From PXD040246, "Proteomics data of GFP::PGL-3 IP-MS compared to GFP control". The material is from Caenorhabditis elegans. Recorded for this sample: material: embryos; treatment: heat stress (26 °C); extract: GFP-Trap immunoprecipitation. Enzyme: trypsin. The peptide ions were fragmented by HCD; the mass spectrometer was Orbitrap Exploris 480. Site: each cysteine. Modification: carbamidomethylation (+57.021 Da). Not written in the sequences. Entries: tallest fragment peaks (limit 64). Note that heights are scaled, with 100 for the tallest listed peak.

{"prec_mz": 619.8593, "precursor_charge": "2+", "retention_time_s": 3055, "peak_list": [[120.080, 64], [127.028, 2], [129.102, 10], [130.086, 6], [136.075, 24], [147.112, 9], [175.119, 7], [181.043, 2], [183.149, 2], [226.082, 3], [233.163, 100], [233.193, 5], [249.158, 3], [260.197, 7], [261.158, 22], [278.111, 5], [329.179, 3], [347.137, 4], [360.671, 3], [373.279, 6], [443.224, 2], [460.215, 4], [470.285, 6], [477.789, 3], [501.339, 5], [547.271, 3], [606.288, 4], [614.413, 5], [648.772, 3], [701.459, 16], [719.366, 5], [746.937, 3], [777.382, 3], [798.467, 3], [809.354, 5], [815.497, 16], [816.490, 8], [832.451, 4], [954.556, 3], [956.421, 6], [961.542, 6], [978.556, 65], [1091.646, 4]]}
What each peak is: immonium F = 120.080, y1-H2O = 129.102, y1-NH3 = 130.086, immonium Y = 136.075, y1 = 147.112, a2 = 233.163, y2 = 260.197, b2 = 261.158, YN internal = 278.111, SLQ internal = 329.179, y3 = 373.279, NSLQ internal = 443.224, y4 = 501.339, y5 = 614.413, y6 = 701.459, y7-NH3 = 798.467, y7 = 815.497, y8-NH3 = 961.542, y8 = 978.556, y9 = 1091.646
Top candidate: FIYNSLQILK
Match confidence: 0.99
Chemical formula: C60H95N13O15; Precursor error: -2.4 ppm; Protein: UDP-Glucose Glycoprotein glucosylTransferase (uggt-1, Q9GPA0); Organism: Caenorhabditis elegans